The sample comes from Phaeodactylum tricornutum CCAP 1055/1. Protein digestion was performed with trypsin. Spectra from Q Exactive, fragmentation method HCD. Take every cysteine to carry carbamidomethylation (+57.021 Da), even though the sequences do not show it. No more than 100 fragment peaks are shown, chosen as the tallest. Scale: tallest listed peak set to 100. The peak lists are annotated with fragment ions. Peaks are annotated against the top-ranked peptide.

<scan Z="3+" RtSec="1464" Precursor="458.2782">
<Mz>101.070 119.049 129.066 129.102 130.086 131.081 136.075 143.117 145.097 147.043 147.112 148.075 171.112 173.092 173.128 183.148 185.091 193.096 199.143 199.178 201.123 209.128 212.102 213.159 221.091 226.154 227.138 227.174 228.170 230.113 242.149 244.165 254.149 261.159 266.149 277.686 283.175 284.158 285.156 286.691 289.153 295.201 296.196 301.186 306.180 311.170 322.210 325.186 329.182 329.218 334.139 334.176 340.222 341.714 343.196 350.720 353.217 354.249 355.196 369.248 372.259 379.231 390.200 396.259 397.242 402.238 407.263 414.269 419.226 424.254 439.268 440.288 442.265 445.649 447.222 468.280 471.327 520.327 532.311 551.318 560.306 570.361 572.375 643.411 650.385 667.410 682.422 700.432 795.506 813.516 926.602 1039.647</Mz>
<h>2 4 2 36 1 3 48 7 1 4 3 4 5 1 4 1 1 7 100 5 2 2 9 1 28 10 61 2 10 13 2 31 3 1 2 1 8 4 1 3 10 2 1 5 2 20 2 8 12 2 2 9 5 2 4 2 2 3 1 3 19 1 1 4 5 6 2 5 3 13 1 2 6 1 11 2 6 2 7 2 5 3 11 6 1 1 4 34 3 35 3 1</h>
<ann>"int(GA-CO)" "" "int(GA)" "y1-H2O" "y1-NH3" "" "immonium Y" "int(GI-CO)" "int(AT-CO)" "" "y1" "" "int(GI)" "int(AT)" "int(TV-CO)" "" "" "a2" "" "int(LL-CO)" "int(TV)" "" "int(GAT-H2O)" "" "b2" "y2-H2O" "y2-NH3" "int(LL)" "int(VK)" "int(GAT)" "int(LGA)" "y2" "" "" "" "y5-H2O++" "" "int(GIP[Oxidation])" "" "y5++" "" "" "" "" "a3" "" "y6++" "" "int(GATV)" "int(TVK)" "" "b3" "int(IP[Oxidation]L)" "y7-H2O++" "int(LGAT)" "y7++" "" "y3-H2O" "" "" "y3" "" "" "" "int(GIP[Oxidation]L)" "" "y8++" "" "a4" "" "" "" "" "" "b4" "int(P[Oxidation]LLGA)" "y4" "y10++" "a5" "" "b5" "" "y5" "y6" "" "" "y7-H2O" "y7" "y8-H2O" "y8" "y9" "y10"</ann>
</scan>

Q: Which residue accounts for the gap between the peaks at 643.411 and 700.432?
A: It works out to 57.021, which fits glycine (G) (residue mass 57.021).

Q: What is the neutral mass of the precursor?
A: Using (m/z − 1.00728) × 3, the mass is 1371.813 Da.

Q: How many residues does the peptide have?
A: Number of residues: 13.

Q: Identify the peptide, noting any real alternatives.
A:
- YGIP[Oxidation]LLGATVKPK, strong, 90%